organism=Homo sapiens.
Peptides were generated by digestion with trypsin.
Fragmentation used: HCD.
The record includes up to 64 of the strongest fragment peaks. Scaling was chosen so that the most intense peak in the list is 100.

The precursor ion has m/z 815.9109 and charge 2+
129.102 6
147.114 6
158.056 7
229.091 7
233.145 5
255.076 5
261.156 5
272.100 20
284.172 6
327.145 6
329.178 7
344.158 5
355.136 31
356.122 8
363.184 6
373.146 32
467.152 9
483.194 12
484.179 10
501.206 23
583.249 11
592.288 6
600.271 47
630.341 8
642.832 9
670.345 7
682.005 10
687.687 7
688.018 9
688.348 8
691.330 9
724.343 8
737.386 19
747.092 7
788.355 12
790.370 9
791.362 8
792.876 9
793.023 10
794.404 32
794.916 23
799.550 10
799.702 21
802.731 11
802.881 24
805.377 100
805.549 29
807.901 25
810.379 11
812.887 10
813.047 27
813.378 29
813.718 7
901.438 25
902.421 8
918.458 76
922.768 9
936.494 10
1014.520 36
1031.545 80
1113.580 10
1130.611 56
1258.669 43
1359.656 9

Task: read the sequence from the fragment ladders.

Given a precursor m/z of 815.9109 and a charge of 2+, the neutral mass equals 1629.807 Da.

y series from the C-terminal end, starting value H2O + H+ (19.018):
y1 147.114: +128.096 = K
y2 261.156: +114.042 = N
y 691.330: +430.174 = an unresolved gap
y 805.377: +114.047 = N
y 918.458: +113.081 = L/I
y 1031.545: +113.087 = L/I
y 1130.611: +99.066 = V
y 1258.669: +128.058 = Q
The last y ion falls 372.15 short of MH+, which corresponds to a mass that would fit W + W

Start at 1.007 (a proton) and follow the b series from the N-terminus:
b1 158.056: +157.049 = N with the terminal +43.01
b2 272.100: +114.044 = N
b3 373.146: +101.046 = T
b4 501.206: +128.060 = Q
b5 600.271: +99.065 = V

From these steps alone: (+43.01)-NNTQVLLN{430.174}NK. Any L could be I.

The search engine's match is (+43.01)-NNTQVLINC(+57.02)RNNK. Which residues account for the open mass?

C(+57.02)RN weighs 430.175, for the gap of 430.174.
Total: 1629.801 Da calculated, 1629.807 Da from the precursor.

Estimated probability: 99%
What each peak is:
y1-H2O	129.10
y1	147.11
b1	158.06
int NN	229.09
b2-NH3	255.08
y2	261.16
b2	272.10
int NTQ	344.16
b3-H2O	355.14
b3-NH3	356.12
b3	373.15
b4-H2O	483.19
b4-NH3	484.18
b4	501.21
b5-NH3	583.25
b5	600.27
y5	691.33
y12++	737.39
y6-NH3	788.36
y6	805.38
y7-NH3	901.44
y7	918.46
y8-NH3	1014.52
y8	1031.55
y9-NH3	1113.58
y9	1130.61
y10	1258.67